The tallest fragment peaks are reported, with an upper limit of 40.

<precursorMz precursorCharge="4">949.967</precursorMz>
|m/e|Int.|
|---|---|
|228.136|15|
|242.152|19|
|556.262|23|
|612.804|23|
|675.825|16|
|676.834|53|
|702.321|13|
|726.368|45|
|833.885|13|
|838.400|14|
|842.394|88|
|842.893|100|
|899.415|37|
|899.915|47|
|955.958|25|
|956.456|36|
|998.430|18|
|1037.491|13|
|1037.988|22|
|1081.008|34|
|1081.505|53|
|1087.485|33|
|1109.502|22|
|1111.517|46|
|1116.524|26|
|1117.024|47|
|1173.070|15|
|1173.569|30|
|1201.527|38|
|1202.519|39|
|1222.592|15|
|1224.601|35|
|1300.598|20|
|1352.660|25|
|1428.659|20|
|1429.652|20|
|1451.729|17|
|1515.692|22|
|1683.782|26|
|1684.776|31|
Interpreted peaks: 702.321 [y6] | 1087.485 [y10] | 1201.527 [y11] | 1300.598 [y12] | 1428.659 [y14] | 1515.692 [y15] | 1683.782 [y17] | 842.394 [y17^2+] | 899.415 [y18^2+] | 955.958 [y19^2+] | 1037.491 [y20^2+] | 1081.008 [y21^2+] | 1116.524 [y22^2+] | 1173.070 [y23^2+] | 1222.592 [y24^2+] | 838.400 [b7] | 998.430 [b8] | 1111.517 [b9] | 556.262 [b9^2+] | 1224.601 [b10] | 612.804 [b10^2+] | 1352.660 [b11] | 676.834 [b11^2+] | 1451.729 [b12] | 726.368 [b12^2+] | 833.885 [y17-17^2+] | 228.136 [int QV] | 242.152 [int LQ] | 842.893 [y17^2+ isotope] | 899.915 [y18^2+ isotope] | 956.456 [y19^2+ isotope] | 1037.988 [y20^2+ isotope] | 1081.505 [y21^2+ isotope] | 1117.024 [y22^2+ isotope] | 1173.569 [y23^2+ isotope] | 1429.652 [y14 isotope] | 1684.776 [y17 isotope]
Peptide call: LEEEHVTC[+57.0215]LLQVLASYINPASGAVNGEAQSSHESR selected as M+1, probability 0.85
Modifications: carbamidomethylation on C8
Calculated monoisotopic mass: 3794.8170 Da
Order not shown by the fragments: L1-T7, P19-A20, G22-A23, G26-Q29, S30-R35

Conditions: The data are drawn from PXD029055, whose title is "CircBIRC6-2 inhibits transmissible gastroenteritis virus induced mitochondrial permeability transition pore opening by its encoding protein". The sample originates from Sus scrofa domesticus. Experimental condition: strain: IPEC-J2; material: cells; genotype: overexpression of Flag-BIRC6-236aa; treatment: TGEV infection; dose: 1 MOI; time: 12 h after infection. The proteins underwent trypsin digestion. The instrument in this experiment was Orbitrap Fusion Lumos; ions were fragmented by HCD.